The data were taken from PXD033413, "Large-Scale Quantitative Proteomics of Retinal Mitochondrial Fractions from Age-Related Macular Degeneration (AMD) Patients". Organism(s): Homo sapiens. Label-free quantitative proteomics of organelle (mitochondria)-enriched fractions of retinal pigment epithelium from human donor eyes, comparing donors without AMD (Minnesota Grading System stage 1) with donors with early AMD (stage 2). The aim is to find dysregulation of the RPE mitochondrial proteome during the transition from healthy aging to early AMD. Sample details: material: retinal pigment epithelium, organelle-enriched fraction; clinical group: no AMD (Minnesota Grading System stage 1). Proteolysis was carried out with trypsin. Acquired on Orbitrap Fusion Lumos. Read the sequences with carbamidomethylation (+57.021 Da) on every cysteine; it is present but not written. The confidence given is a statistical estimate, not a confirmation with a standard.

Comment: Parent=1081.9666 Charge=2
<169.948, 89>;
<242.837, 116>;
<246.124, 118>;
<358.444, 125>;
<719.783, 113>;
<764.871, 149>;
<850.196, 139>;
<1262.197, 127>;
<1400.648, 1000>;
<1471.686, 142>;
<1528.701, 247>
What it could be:
1. CLSGGCGAPEEEEEAALVER (60%)
2. anything else (40%)
Measured neutral mass: 2161.919 Da
Peak annotations: 246.12 a2, 764.87 y14^2, 1400.65 y12, 1471.69 y13, 1528.70 y14